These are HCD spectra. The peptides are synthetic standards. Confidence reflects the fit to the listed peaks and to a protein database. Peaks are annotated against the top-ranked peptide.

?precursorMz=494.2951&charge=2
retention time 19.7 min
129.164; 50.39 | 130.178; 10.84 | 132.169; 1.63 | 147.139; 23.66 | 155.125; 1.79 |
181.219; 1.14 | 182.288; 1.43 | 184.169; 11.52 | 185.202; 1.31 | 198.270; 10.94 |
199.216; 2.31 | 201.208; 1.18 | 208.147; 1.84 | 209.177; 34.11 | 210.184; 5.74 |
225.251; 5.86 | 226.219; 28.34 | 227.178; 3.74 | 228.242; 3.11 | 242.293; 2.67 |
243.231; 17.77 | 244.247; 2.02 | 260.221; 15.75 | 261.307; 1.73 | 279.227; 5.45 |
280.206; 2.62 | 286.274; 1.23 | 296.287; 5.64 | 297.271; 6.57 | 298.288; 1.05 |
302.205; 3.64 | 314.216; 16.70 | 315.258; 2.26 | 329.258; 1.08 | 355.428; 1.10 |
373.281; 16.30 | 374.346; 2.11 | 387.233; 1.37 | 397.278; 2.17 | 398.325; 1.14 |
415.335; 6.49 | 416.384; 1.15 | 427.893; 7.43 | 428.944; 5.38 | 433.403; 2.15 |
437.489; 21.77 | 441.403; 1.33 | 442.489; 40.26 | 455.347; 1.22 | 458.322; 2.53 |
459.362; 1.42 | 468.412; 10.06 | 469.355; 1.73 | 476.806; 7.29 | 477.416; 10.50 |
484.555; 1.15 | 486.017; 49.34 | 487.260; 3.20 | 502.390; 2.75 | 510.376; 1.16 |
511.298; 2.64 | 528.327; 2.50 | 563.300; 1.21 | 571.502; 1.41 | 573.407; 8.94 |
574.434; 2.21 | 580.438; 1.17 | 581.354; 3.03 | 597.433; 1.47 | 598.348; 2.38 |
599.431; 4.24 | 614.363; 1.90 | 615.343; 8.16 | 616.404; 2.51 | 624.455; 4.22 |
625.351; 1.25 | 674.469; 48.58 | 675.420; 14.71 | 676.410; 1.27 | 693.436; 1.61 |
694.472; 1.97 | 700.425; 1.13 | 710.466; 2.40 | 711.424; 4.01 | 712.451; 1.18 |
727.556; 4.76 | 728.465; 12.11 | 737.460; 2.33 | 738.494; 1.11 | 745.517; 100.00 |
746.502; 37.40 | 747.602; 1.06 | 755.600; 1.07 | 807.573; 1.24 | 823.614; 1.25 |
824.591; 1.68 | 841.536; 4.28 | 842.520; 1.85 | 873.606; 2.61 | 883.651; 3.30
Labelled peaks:
373.28: y3
ID: NKATAEILK
Posterior probability: 60%
Next best: none